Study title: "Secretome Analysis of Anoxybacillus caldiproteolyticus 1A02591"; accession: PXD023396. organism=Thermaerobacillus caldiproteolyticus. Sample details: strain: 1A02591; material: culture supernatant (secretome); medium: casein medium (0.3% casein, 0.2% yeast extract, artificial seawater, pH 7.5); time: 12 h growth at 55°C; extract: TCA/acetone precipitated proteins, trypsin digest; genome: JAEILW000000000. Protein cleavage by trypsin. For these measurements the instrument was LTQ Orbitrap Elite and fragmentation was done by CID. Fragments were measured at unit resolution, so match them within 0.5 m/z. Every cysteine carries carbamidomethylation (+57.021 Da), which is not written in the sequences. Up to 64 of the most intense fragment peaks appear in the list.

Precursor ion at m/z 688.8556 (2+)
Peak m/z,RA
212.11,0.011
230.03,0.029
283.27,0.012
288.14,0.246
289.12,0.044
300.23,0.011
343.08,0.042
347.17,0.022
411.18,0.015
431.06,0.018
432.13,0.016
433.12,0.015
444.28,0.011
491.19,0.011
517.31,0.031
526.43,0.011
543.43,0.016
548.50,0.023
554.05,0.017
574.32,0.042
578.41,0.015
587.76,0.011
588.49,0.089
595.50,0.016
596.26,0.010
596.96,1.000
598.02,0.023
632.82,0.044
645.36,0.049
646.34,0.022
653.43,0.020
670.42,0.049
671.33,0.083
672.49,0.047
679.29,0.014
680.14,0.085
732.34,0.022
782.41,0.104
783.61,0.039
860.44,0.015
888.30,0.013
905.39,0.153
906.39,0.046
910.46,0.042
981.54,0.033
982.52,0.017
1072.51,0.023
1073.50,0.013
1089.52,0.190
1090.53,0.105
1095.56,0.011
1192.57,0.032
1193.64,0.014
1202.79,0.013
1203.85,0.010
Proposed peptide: LAPNAQHQNDIR
Certainty: very strong, 99%
Runners-up: none
Elemental formula: C57H93N21O19 | Mass error: +0.7 ppm | Intensity explained: 66% | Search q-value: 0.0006 | Organism: Thermaerobacillus caldiproteolyticus | Stretches of unproven order: L1-A2, N9-D10, I11-R12
Peaks accounted for: 288.14 is y2, 517.31 is y4, 548.50 is y9++, 596.96 is y10++, 645.36 is y5, 646.34 is y5 13C, 680.14 is precursor-H2O++, 732.34 is b7, 782.41 is y6, 860.44 is b8, 910.46 is y7, 981.54 is y8, 982.52 is y8 13C, 1072.51 is b10-NH3, 1073.50 is b10-NH3 13C, 1089.52 is b10, 1090.53 is b10 13C, 1192.57 is y10, 1193.64 is y10 13C